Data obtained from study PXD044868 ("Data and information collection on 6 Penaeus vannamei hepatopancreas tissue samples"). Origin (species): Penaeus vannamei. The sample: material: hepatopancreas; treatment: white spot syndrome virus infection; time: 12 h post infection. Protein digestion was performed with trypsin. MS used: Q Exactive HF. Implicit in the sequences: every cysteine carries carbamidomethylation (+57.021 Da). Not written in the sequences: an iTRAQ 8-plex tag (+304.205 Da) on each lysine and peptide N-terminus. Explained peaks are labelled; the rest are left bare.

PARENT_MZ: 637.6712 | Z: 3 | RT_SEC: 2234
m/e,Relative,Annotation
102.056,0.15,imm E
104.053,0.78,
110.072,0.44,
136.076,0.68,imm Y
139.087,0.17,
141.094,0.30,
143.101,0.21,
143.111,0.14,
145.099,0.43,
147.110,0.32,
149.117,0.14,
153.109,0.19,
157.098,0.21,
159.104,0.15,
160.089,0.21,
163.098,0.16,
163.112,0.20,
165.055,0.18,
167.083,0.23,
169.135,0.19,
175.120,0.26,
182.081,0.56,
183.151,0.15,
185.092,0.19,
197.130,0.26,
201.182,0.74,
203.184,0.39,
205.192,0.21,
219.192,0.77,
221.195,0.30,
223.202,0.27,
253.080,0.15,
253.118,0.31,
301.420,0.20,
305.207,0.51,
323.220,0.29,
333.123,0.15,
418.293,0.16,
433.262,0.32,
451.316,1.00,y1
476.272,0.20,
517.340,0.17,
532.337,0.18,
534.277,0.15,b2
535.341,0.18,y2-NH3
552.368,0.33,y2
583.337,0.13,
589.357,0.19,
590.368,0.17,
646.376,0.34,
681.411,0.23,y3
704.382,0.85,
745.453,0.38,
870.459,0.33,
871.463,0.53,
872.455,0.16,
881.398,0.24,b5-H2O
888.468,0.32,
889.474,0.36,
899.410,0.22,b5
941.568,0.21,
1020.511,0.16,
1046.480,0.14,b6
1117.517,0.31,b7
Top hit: NDYDSFAIETK
Reliability: 0.99
Mods: only the fixed ones | Backbone bonds with an ion: 7 of 10 | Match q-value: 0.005 | Taxon: Penaeus vannamei | Precursor neutral mass: 1909.992 Da | Order taken from the database: N1-D2, Y3-S5